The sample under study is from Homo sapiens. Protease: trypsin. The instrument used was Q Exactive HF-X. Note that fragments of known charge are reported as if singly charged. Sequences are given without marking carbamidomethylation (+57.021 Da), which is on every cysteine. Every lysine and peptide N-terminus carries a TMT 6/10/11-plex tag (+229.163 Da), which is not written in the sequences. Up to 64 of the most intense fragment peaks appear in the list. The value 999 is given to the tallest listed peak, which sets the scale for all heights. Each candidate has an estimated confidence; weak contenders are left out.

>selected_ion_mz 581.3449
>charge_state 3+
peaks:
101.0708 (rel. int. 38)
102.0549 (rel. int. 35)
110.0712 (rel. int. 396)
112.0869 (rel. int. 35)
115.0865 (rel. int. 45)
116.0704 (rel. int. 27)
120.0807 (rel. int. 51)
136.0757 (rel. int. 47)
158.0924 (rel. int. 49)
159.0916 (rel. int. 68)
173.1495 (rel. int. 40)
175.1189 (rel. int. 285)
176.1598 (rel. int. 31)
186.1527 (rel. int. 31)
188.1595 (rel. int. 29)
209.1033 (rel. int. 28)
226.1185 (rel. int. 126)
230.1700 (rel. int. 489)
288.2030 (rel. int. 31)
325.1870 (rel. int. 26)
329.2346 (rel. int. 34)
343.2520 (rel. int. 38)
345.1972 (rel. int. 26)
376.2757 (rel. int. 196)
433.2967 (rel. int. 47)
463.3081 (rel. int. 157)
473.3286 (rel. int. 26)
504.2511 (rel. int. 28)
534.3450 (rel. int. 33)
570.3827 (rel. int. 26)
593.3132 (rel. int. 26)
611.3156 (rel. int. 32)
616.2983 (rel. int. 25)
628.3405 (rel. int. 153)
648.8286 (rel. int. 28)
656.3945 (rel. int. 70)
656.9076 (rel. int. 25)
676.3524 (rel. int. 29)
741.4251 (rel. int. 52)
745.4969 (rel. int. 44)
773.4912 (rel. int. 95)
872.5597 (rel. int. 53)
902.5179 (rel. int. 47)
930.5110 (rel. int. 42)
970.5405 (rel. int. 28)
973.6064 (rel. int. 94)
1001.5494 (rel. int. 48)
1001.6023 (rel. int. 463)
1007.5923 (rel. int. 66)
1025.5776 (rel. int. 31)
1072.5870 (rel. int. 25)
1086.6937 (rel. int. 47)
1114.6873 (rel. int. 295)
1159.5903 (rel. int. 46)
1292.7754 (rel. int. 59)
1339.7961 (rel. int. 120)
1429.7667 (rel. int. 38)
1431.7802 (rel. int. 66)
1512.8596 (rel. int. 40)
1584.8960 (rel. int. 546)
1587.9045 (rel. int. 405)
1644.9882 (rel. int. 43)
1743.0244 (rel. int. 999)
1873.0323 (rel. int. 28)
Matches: {"GKEVEIPQVER": 0.99}
Formula: C71[13C]8H134N18[15N]2O23; Monoisotopic mass: 1741.0140 Da; Bond coverage: 6 of 10; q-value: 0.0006; Protein's organism: Homo sapiens; Neutral mass: 1741.013 Da
Marked peaks:
- imm. Q, 101.0708
- imm. E, 102.0549
- imm. R-NH3, 112.0869
- y1-NH3, 158.0924
- y1, 175.1189
- cleaved tag, 230.1700
- PQV internal, 325.1870
- y5-NH3, 611.3156
- y5, 628.3405
- y6, 741.4251
- a3, 745.4969
- b3, 773.4912
- b4, 872.5597
- a5, 973.6064
- b5, 1001.6023
- a6, 1086.6937
- b6, 1114.6873
- b8, 1339.7961